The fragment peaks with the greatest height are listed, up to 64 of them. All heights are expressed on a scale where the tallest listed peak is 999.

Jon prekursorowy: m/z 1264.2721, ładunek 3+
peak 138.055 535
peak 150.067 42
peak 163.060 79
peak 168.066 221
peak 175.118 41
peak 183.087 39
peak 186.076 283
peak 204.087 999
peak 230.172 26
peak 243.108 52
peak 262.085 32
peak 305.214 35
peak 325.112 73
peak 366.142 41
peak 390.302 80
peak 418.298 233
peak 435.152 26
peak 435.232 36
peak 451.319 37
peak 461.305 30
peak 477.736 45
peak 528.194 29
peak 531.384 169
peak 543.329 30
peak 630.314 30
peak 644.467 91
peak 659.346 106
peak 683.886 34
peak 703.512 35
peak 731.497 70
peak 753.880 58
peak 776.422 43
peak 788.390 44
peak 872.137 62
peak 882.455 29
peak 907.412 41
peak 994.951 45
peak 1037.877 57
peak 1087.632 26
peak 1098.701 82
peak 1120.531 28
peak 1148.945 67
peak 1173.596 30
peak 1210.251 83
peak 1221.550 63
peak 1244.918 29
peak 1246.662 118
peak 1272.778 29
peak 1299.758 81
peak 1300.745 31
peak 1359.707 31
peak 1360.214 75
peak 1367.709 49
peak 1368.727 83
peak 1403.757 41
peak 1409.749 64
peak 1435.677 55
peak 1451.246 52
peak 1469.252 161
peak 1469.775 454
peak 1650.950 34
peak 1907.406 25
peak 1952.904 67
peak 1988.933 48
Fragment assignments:
y1 +R 175.118
y5 659.346
y6 +E 788.390
y10 1221.550
y12 +TL 1435.677
b1 +[TMTpro]-I 418.298
b2 +I 531.384
b3 +I 644.467
b4 +S 731.497
b9 1299.758
a1 390.302
HexNAc fragment oxonium 138.055
HexNAc-2H2O oxonium 168.066
HexNAc-H2O oxonium 186.076
HexNAc oxonium 204.087
HexHexNAc oxonium 366.142
Hex2HexNAc oxonium 528.194
Y0^2 1367.709
Y1^2 1469.252
int(NQ) 243.108
int(TC[Carbamidomethyl]) 262.085
tag ion 305.214
Candidate: [TMTpro]-IIISPEEN[Glycan:HexNAc2Hex4]VTLTC[Carbamidomethyl]TAENQLER selected as M+2 (0.90)
Chemical formula: C150[13C]7H263N31[15N]2O71S; Share of listed intensity explained: 59%; Bond coverage: 9 of 20; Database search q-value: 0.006; Measured neutral mass: 3789.794 Da (M+2 peak)

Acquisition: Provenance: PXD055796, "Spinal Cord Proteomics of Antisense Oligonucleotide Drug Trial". The sample was obtained from Homo sapiens. The sample: run type: fraction series; material: spinal cord tissue; extract: high-pH reversed-phase peptide fraction; fraction: 62. Protease for the digest: trypsin. Which instrument and fragmentation? Orbitrap Astral and HCD.